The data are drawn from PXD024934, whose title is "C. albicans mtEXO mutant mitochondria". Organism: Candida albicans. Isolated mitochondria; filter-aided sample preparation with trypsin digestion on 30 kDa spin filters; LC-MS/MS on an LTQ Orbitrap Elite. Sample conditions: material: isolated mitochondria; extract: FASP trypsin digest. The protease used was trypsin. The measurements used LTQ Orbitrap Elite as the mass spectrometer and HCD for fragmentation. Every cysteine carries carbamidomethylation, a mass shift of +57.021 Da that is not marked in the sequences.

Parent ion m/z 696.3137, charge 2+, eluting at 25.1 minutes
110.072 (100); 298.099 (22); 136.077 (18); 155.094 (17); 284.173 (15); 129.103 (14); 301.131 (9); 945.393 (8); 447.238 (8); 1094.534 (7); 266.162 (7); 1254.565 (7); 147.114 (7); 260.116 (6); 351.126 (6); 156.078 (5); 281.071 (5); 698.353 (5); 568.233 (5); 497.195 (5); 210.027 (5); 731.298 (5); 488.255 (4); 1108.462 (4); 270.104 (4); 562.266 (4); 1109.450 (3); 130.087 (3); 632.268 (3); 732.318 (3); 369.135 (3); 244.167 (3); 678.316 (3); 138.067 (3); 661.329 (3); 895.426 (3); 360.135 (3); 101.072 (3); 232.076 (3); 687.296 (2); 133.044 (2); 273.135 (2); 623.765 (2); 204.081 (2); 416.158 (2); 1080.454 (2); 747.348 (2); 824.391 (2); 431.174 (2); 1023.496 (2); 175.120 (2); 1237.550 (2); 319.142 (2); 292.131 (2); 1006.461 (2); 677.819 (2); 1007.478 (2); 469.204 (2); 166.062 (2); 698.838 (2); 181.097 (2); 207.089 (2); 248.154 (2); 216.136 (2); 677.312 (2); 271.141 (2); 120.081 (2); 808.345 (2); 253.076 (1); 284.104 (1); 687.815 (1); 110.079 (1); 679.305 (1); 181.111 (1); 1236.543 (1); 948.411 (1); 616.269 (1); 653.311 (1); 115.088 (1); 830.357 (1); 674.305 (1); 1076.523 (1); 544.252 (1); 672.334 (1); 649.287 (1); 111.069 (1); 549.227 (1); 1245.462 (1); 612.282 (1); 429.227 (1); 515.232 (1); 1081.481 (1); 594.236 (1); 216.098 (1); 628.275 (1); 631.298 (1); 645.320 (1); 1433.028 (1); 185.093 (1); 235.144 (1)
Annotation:
147.114 → y1
284.173 → y2
447.238 → y3
562.266 → y4
661.329 → y5
824.391 → y6
1023.496 → y8
1094.534 → y9
1254.565 → y10
298.099 → b2
369.135 → b3
497.195 → b4
568.233 → b5
731.298 → b6
945.393 → b8
1108.462 → b9
129.103 → y1-H2O
130.087 → y1-NH3
266.162 → y2-H2O
429.227 → y3-H2O
544.252 → y4-H2O
1006.461 → y8-NH3
1076.523 → y9-H2O
1236.543 → y10-H2O
351.126 → b3-H2O
270.104 → a2
469.204 → a4
204.081 → int CA-CO
232.076 → int CA
271.141 → int AQA
273.135 → int YH-CO
301.131 → int YH
360.135 → int CAQ
416.158 → int DYH
431.174 → int CAQA
515.232 → int VDYH
101.072 → immonium Q
110.072 → immonium H
133.044 → immonium C(cam)
136.077 → immonium Y
1237.550 → y10-H2O M+1
Rank 1: HCAQAYVDYHK
ID confidence: high, 99%
Also possible: none
Calculated mass: 1390.6088 Da
Precursor mass error: +2.9 ppm
Backbone bonds with an ion: 10 of 10
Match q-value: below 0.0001
Source protein: Cytochrome c oxidase subunit (CAALFM_C604250WA, A0A1D8PQD5)
Location: 27-37
Species: Candida albicans
Observed mass: 1390.613 Da